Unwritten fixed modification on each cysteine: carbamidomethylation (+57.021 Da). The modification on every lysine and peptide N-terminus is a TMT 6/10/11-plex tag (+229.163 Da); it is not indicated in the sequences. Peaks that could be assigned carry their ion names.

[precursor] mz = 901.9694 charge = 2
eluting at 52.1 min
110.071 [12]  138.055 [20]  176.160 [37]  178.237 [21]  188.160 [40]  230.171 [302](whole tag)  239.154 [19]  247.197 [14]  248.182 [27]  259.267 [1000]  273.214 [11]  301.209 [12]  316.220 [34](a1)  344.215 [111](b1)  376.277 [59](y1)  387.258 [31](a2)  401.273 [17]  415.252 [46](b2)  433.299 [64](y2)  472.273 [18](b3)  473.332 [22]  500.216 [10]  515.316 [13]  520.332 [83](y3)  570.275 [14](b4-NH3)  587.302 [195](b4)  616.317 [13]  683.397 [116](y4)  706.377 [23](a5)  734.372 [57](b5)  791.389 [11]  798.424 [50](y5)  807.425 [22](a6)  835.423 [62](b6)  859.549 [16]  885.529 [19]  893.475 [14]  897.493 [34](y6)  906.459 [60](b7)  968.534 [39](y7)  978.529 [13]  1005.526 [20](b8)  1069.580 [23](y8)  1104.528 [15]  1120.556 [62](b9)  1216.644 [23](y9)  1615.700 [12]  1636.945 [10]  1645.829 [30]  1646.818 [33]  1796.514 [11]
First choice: NAGDFTAVDYSGK, very high
Elemental formula: C74[13C]8H125N17[15N]2O26; Precursor error: -0.5 ppm; Cleavages seen: 12 of 12; Species: Bacillus subtilis; Residues the ladder does not order: none

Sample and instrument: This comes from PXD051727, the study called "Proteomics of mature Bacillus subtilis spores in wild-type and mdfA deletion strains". The sample is from Bacillus subtilis PY79. Experimental condition: strain: PY79; material: mature spores; extract: high pH reversed-phase peptide fraction; fraction: 3. Protease for the digest: trypsin. Mass spectrometer: Orbitrap Fusion.